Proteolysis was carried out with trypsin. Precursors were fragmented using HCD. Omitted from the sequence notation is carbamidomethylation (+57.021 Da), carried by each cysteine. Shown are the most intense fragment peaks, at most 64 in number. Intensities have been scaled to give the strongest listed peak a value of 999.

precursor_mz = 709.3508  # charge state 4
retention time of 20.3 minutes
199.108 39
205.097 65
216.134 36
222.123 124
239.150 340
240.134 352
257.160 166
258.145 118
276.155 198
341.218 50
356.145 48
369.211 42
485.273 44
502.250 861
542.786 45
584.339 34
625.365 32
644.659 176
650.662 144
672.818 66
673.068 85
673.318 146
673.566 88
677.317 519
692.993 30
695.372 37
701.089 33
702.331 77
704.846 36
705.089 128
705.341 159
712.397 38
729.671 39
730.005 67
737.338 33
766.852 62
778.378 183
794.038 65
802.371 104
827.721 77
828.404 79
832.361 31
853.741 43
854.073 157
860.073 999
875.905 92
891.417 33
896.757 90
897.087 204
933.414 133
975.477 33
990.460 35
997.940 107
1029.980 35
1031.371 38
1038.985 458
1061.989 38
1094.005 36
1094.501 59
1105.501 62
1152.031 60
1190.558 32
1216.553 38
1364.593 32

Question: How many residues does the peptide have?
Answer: Its length is 25 residues.

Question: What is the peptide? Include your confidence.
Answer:
  KQPTGLSKEDFAEVCKREGGDPEEK | confident, 99%

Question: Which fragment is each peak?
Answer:
199.108,PT internal
216.134,SK internal
239.150,b2-H2O+
240.134,b2-NH3+
257.160,b2+
258.145,y2-H2O+
276.155,y2+
356.145,PEE internal
369.211,PTGL internal
485.273,b9++
502.250,y4+
542.786,b10++
584.339,PTGLSK internal
625.365,b6+
677.317,y24++++
695.372,b7-NH3+
702.331,y12++
704.846,prec-H2O++++
705.089,prec-NH3++++
705.341,prec-NH3++++ isotope
712.397,b7+
737.338,y19+++
766.852,y13++
778.378,b21+++
794.038,y21+++
802.371,y14++
827.721,y22+++
853.741,b23+++
860.073,y23+++
875.905,y15++
896.757,b24+++
897.087,b24+++ isotope
933.414,y16++
997.940,y17++
1061.989,y18++
1105.501,y19++
1190.558,y21++